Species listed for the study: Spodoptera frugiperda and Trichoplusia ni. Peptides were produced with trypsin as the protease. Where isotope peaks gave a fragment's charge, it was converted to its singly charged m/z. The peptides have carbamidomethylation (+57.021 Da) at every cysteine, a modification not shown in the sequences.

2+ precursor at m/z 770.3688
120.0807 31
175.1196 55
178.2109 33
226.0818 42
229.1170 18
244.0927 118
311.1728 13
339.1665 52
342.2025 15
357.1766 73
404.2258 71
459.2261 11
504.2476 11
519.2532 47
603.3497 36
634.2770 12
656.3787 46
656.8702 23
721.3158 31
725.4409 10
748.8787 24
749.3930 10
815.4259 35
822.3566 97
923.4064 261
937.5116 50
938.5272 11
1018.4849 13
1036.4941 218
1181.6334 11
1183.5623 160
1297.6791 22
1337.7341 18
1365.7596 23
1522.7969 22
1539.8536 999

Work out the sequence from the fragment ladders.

Given a precursor m/z of 770.3688 and a charge of 2+, the neutral mass equals 1538.723 Da.

y series, reading in from the C-terminus, initial value water plus a proton (19.018):
y1 175.1196: +156.1018 = R
y ion 404.2258: +229.1062 = possibly Q + T (order not shown)
y ion 519.2532: +115.0274 = D
y ion 634.2770: +115.0238 = D
y ion 721.3158: +87.0388 = S
y ion 822.3566: +101.0408 = T
y ion 923.4064: +101.0498 = T
y ion 1036.4941: +113.0877 = L/I
y ion 1183.5623: +147.0682 = F
From the final y ion to the full peptide (MH+): 356.17 = a gap, not read here

b series (read from the N-terminus; start 1.007, a proton):
b2 244.0927: +243.0854 = possibly D + Q, or E + N, or G + W (order not shown)
b3 357.1766: +113.0839 = L/I
b4 504.2476: +147.0710 = F

Reading, N- to C-terminus: (243.0854 Da)LFLTTSDD(229.1062 Da)R (unresolved stretches are given as masses). I and L are not distinguished.

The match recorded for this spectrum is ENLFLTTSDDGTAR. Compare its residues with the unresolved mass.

The gap of 243.0854 is EN, calculated 243.086.
The gap of 229.1062 is GTA, calculated 229.106.
Whole peptide: calculated 1538.721 Da, measured 1538.723.

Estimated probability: 99%
Annotated peaks: [(120.0807, "immonium F"), (175.1196, "y1+"), (226.0818, "b2-H2O+"), (244.0927, "b2+"), (339.1665, "b3-H2O+"), (357.1766, "b3+"), (404.2258, "y4+"), (504.2476, "b4+"), (519.2532, "y5+"), (634.2770, "y6+"), (721.3158, "y7+"), (822.3566, "y8+"), (923.4064, "y9+"), (1018.4849, "y10-H2O+"), (1036.4941, "y10+"), (1183.5623, "y11+")]